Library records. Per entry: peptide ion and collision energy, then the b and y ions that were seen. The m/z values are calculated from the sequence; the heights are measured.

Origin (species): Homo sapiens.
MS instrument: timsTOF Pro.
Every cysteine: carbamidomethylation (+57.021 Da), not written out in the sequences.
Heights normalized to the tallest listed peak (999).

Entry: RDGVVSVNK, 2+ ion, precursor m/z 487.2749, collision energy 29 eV
	827.437; 272 "b8"
	713.394; 331 "b7"
	614.326; 999 "b6"
	527.294; 179 "b5"
	447.256; 223 "y4"
	428.225; 294 "b4"
	360.224; 303 "y3"
	329.157; 523 "b3"
	261.156; 770 "y2"

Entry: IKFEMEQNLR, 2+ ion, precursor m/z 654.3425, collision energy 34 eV
	1066.499; 473 "y8"
	919.430; 999 "y7"
	790.388; 329 "y6"
	778.380; 585 "b6"
	659.347; 460 "y5"
	530.305; 539 "y4"

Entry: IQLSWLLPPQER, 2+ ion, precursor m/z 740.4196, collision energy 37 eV
	1238.689; 537 "y10"
	1125.605; 386 "y9"
	1038.573; 256 "y8"
	951.566; 160 "b8"
	852.494; 999 "y7"
	741.429; 332 "b6"
	739.410; 264 "y6"
	628.345; 348 "b5"
	626.326; 500 "y5"
	529.273; 319 "y4"
	442.266; 206 "b4"
	355.234; 378 "b3"

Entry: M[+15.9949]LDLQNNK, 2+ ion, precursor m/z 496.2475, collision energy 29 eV
	844.452; 554 "y7"
	731.368; 470 "y6"
	617.296; 747 "b5"
	616.341; 663 "y5"
	503.257; 655 "y4"
	376.154; 764 "b3"
	375.199; 940 "y3"
	261.156; 949 "y2"
	261.127; 999 "b2"

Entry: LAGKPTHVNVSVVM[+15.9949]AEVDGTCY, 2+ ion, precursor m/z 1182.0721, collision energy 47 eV
	1346.560; 366 "y12"
	1203.684; 415 "b12"
	1104.616; 554 "b11"
	1017.584; 475 "b10"
	804.473; 524 "b8"
	714.276; 999 "y6"
	615.208; 326 "y5"
	342.112; 663 "y2"

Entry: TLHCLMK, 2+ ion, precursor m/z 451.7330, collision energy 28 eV
	756.353; 506 "b6"
	688.327; 958 "y5"
	625.313; 999 "b5"
	551.268; 583 "y4"
	512.229; 805 "b4"
	352.198; 569 "b3"

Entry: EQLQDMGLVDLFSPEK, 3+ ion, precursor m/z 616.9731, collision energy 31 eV
	1350.661; 388 "y12"
	1047.572; 342 "y9"
	934.488; 618 "y8"
	915.424; 638 "b8"
	835.420; 309 "y7"
	802.340; 585 "b7"
	745.319; 414 "b6"
	720.393; 447 "y6"
	614.278; 723 "b5"
	607.309; 638 "y5"
	460.240; 565 "y4"
	373.208; 999 "y3"
	371.193; 677 "b3"